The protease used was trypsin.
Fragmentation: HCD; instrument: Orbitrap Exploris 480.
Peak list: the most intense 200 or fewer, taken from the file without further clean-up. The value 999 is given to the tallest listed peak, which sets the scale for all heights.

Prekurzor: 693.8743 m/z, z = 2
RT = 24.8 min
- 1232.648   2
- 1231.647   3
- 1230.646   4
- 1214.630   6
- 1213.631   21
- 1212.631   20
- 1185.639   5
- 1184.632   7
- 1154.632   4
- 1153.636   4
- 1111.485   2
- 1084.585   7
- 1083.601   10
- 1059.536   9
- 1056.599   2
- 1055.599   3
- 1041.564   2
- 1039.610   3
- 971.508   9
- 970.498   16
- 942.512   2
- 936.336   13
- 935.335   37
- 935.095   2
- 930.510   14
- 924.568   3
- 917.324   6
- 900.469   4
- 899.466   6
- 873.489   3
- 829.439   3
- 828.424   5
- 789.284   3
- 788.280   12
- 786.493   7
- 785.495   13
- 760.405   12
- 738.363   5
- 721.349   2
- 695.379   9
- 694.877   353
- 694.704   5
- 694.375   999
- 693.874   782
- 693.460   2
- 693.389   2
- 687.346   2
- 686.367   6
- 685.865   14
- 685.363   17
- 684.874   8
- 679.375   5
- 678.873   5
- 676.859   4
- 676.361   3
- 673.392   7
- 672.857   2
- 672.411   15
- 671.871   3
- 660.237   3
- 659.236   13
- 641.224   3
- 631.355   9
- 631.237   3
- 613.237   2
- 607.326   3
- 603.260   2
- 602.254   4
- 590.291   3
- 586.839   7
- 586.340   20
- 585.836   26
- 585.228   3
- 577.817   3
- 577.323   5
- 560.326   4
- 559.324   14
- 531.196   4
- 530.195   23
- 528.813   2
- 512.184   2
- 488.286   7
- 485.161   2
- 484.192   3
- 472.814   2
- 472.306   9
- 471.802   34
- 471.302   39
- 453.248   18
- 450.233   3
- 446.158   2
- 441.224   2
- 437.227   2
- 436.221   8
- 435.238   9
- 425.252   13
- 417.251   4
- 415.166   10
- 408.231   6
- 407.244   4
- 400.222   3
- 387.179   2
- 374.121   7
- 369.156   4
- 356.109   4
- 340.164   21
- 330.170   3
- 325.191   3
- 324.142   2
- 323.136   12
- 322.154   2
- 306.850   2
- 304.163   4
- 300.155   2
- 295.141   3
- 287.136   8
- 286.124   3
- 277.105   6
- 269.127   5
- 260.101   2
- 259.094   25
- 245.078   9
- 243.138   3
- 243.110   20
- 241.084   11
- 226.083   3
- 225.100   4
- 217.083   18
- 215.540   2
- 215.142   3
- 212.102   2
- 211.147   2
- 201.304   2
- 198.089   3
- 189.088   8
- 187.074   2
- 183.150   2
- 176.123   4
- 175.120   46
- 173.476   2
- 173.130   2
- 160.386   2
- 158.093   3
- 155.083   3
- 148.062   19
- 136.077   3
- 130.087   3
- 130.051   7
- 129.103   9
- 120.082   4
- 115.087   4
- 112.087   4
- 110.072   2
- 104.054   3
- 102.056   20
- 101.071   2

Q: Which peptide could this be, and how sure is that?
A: SENDRLLAAIER
Conf.: 0.99

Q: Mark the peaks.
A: 175.120 (y1); 304.163 (y2); 417.251 (y3); 488.286 (y4); 559.324 (y5); 672.411 (y6); 785.495 (y7); 471.302 (y8++); 528.813 (y9++); 585.836 (y10++); 217.083 (b2); 446.158 (b4); 602.254 (b5); 828.424 (b7); 899.466 (b8); 450.233 (b8++); 970.498 (b9); 1083.601 (b10); 1212.631 (b11); 158.093 (y1-NH3); 287.136 (y2-NH3); 400.222 (y3-NH3); 924.568 (y8-NH3); 1039.610 (y9-NH3); 1153.636 (y10-NH3); 577.323 (y10-NH3++); 585.228 (b5-NH3); 441.224 (b8-H2O++); 189.088 (a2); 942.512 (a9); 1184.632 (a11); 684.874 (parent-H2O++); 685.363 (parent-NH3++); 693.874 (parent++); 102.056 (imm E); 112.087 (imm R-NH3); 176.123 (y1 isotope); 471.802 (y8++ isotope); 472.306 (y8++ 2nd isotope); 560.326 (y5 isotope); 586.340 (y10++ isotope); 586.839 (y10++ 2nd isotope); 603.260 (b5 isotope); 685.865 (parent-NH3++ isotope); 686.367 (parent-NH3++ 2nd isotope); 694.375 (parent++ isotope); 694.877 (parent++ 2nd isotope); 695.379 (parent++ 3rd isotope); 786.493 (y7 isotope); 900.469 (b8 isotope); 971.508 (b9 isotope); 1154.632 (y10-NH3 isotope); 1185.639 (a11 isotope); 1213.631 (b11 isotope); 1214.630 (b11 2nd isotope)

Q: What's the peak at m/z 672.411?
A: The identity of the m/z 672.411 peak is y6: the last 6 residues (LAAIER), charge 1+.

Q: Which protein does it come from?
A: Methyl-accepting chemotaxis protein (C3Y92_00935, A0A4P6HT95, Solidesulfovibrio carbinolicus), residues 175 to 186.